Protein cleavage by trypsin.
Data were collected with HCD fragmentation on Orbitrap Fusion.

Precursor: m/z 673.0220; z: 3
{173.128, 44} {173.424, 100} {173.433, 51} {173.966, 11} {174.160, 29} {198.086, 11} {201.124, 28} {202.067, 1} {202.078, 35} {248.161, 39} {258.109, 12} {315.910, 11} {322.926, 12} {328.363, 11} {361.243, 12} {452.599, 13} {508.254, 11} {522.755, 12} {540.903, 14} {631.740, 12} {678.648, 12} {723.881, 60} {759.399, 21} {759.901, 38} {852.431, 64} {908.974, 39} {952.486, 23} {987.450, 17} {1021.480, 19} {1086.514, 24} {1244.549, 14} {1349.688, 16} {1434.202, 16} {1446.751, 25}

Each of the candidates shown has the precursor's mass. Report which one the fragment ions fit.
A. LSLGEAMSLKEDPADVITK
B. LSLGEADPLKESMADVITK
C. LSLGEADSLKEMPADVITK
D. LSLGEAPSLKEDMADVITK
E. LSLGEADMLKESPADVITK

Choice D (LSLGEAPSLKEDMADVITK). Matched ions (b and y): 9 for A, 9 for B, 9 for C, 11 for D and 9 for E.

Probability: 0.99
Peak assignments: a2 (173.13) | b2 (201.12) | y2 (248.16) | internal GEA (258.11) | y3 (361.24) | y13^2 (723.88) | y14^2 (759.40) | y16^2 (852.43) | y17^2 (908.97) | y18^2 (952.49) | y9 (1021.48) | y12 (1349.69) | y13 (1446.75)